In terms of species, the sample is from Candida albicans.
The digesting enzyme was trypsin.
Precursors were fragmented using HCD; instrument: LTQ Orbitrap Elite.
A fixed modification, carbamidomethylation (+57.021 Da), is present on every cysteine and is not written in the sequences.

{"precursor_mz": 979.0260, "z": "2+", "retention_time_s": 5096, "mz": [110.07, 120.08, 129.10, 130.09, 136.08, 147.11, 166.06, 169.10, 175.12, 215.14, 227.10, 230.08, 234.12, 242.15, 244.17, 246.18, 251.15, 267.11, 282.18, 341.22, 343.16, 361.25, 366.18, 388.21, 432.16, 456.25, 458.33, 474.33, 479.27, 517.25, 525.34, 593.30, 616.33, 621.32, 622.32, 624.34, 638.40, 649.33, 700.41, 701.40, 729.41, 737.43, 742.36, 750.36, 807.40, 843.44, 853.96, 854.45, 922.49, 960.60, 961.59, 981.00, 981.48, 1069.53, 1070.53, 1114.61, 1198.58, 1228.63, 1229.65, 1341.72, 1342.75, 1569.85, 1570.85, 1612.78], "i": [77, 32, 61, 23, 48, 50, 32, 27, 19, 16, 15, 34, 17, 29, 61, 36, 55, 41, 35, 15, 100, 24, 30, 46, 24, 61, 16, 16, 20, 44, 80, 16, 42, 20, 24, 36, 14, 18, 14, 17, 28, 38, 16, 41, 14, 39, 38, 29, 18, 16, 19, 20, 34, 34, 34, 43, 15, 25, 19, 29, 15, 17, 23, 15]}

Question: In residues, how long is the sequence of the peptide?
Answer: 17 amino acid residues.

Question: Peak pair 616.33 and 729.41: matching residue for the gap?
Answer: The distance between the peaks is 113.08, which fits the residue mass of leucine or isoleucine (L/I), 113.08.

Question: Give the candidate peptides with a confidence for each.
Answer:
1. IHHEVINPEEVSDLVVK (99%)

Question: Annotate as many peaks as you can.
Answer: imm. H = 110.07 | y1-18 = 129.10 | y1-17 = 130.09 | y1 = 147.11 | y2 = 246.18 | b2 = 251.15 | int(HEV) = 366.18 | b3 = 388.21 | int(EVIN) = 456.25 | y4 = 458.33 | int(HEVI) = 479.27 | b4 = 517.25 | b5 = 616.33 | b11^2 = 649.33 | b6 = 729.41 | b13^2 = 750.36 | b7 = 843.44 | y15^2 = 853.96 | y16^2 = 922.49 | b9 = 1069.53 | b9 13C = 1070.53 | y10 = 1114.61 | b10 = 1198.58 | y11 = 1228.63 | y12 = 1341.72 | y14 = 1569.85 | y14 13C = 1570.85 | b14 = 1612.78